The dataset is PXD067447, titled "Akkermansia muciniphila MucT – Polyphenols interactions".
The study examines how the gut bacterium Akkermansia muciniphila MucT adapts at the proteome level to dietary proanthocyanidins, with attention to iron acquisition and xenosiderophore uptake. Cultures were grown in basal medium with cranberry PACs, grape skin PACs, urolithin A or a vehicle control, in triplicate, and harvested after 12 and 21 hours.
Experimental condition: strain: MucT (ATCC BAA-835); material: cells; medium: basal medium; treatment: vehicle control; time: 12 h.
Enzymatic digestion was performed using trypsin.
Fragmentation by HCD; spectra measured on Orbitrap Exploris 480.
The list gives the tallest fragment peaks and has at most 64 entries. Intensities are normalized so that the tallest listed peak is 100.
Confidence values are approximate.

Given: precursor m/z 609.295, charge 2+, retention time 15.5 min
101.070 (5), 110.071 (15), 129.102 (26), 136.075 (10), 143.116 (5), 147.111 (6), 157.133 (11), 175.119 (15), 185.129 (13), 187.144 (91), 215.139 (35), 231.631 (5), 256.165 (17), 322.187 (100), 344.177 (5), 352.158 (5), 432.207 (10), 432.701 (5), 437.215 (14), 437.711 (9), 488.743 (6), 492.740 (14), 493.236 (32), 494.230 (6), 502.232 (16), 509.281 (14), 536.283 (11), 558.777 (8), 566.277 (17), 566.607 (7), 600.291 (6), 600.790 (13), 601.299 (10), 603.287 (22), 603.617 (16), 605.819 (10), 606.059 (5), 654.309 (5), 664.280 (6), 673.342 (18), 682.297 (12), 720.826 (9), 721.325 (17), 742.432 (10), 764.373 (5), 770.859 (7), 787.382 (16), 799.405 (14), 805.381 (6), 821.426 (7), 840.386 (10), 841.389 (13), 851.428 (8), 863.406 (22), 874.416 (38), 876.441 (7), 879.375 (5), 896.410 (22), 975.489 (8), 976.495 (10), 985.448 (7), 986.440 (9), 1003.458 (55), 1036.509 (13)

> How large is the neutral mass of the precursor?
A neutral mass of 1216.575 Da follows from (m/z − 1.00728) × 2.

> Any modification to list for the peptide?
No, none.

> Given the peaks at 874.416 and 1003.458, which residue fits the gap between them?
The distance between the peaks is 129.042, which fits the residue mass of glutamate (E), 129.043.

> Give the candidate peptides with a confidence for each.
{"TLESNHVDFR": 0.90}

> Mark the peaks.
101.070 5 ?
110.071 15 imm H
129.102 26 ?
136.075 10 ?
143.116 5 ?
147.111 6 ?
157.133 11 ?
175.119 15 y1
185.129 13 ?
187.144 91 a2
215.139 35 b2
231.631 5 ?
256.165 17 ?
322.187 100 y2
344.177 5 ?
352.158 5 ?
432.207 10 ?
432.701 5 ?
437.215 14 y3
437.711 9 y7 2+
488.743 6 ?
492.740 14 ?
493.236 32 ?
494.230 6 ?
502.232 16 y8 2+
509.281 14 ?
536.283 11 y4
558.777 8 y9 2+
566.277 17 ?
566.607 7 ?
600.291 6 precursor-H2O 2+
600.790 13 precursor-NH3 2+
601.299 10 ?
603.287 22 ?
603.617 16 ?
605.819 10 ?
606.059 5 ?
654.309 5 ?
664.280 6 ?
673.342 18 y5
682.297 12 ?
720.826 9 ?
721.325 17 ?
742.432 10 ?
764.373 5 ?
770.859 7 ?
787.382 16 y6
799.405 14 ?
805.381 6 ?
821.426 7 ?
840.386 10 ?
841.389 13 ?
851.428 8 ?
863.406 22 ?
874.416 38 y7
876.441 7 ?
879.375 5 ?
896.410 22 b8
975.489 8 ?
976.495 10 ?
985.448 7 y8-H2O
986.440 9 y8-NH3
1003.458 55 y8
1036.509 13 ?